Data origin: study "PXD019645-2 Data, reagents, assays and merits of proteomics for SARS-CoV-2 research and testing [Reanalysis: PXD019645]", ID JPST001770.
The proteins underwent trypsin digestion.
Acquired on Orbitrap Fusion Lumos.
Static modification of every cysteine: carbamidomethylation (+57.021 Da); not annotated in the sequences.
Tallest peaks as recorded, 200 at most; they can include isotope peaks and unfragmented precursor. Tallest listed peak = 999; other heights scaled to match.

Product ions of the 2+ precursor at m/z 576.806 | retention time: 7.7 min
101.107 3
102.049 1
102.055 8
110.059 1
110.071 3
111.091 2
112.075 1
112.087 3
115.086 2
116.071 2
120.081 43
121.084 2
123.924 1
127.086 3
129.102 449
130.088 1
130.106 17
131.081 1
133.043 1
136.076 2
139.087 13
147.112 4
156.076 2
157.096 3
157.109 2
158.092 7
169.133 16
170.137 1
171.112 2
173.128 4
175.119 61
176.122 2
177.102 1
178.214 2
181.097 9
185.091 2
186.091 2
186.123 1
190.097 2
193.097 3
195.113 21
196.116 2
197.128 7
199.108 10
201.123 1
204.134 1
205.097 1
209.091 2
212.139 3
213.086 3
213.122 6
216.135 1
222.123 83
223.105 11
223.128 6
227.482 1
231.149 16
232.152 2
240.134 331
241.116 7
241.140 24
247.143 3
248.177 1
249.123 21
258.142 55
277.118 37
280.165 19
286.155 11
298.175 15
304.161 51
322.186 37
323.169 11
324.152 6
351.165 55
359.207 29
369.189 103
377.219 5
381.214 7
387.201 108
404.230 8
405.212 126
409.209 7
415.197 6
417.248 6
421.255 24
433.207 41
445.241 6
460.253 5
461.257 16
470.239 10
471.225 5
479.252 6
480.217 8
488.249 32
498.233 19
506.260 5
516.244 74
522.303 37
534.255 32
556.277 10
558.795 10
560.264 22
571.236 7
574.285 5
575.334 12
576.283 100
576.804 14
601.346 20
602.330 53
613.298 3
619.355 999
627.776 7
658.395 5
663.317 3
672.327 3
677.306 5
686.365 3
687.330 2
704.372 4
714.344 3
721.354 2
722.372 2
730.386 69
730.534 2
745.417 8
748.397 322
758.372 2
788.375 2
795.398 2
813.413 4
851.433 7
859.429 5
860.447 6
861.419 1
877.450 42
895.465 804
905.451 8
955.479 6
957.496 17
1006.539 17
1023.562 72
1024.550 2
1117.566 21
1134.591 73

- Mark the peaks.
  - 175.119: y1 +R
- 322.186: y2 +F
- 421.255: y3 +V
- 522.303: y4 +T
- 619.355: y5 +P
- 748.397: y6 +E
- 895.465: y7 +F
- 1023.562: y8 +K
- 258.142: b2 +EK
- 405.212: b3 +F
- 534.255: b4 +E
- 157.109: y1-H2O
- 158.092: y1-NH3
- 404.230: y3-NH3
- 601.346: y5-H2O
- 602.330: y5-NH3
- 730.386: y6-H2O
- 877.450: y7-H2O
- 1006.539: y8-NH3
- 240.134: b2-H2O
- 241.116: b2-NH3
- 387.201: b3-H2O
- 516.244: b4-H2O
- 613.298: b5-H2O
- 714.344: b6-H2O
- 813.413: b7-H2O
- 102.055: a1
- 377.219: a3
- 506.260: a4
- 576.804: precursor++
- 171.112: int. PT-CO
- 173.128: int. TV-CO
- 181.097: int. PT-H2O
- 199.108: int. PT
- 201.123: int. TV
- 247.143: int. VF
- 249.123: int. FE-CO
- 277.118: int. FE
- 280.165: int. PTV-H2O
- 298.175: int. PTV
- 445.241: int. PTVF
- 101.107: immonium K
- 112.087: immonium R-NH3
- 120.081: immonium F
- 121.084: immonium F 13C
- 176.122: y1 13C
- 241.140: b2-H2O 13C

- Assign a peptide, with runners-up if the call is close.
  EKFEPTVFR
Probability correct: 0.99

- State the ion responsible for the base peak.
  The ion y5 gives the peak at m/z 619.355; it corresponds to the last 5 residues (PTVFR), charge 1+.

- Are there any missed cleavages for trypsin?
  n = 1; after K2.

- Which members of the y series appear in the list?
  y1, y2, y3, y4, y5, y6, y7 and y8.